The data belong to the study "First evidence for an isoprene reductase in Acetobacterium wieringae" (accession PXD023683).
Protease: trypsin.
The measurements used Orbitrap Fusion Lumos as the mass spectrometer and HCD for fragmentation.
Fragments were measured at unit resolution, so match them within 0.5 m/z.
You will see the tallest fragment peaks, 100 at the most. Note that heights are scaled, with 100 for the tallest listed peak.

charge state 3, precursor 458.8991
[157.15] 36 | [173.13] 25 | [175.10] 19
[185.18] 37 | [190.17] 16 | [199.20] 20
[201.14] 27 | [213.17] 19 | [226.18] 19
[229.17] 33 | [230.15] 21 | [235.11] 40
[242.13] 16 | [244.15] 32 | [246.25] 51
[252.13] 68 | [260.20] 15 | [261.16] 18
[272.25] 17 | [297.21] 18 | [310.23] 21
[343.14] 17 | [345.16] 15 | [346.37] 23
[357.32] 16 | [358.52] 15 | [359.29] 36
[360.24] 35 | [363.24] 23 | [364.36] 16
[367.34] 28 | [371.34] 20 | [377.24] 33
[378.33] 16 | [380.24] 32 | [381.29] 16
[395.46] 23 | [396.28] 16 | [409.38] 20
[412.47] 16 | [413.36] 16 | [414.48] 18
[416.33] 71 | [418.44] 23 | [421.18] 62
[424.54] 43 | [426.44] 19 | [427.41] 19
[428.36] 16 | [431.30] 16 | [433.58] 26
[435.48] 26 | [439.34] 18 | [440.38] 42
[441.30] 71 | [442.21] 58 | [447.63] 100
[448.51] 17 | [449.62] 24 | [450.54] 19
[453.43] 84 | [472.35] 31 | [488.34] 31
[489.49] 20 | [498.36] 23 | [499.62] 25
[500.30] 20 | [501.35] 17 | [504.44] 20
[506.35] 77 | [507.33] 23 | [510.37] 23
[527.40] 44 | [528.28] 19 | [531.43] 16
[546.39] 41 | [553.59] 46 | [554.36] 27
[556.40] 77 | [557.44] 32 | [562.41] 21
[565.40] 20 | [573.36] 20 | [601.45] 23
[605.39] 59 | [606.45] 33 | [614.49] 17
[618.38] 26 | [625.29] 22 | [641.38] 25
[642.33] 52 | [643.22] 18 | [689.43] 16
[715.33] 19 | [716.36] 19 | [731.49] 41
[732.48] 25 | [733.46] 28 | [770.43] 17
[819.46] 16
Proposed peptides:
  NHQFDKVEMVK | almost certain, 99%
Modified residues: none | Precursor error: -0.5 ppm | Intensity explained: 24% | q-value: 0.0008 | Stretches of unproven order: F4-D5, V10-K11
What each peak is: [(246.25, "y2"), (252.13, "b2"), (359.29, "y3-H2O"), (363.24, "b3-NH3"), (367.34, "y6^2+"), (377.24, "y3"), (380.24, "b3"), (421.18, "y10^3+"), (435.48, "b7^2+"), (498.36, "y8^2+"), (506.35, "y4"), (507.33, "y4 M+1"), (562.41, "y9^2+"), (565.40, "b9^2+"), (605.39, "y5"), (642.33, "b5"), (643.22, "b5 M+1"), (733.46, "y6"), (770.43, "b6")]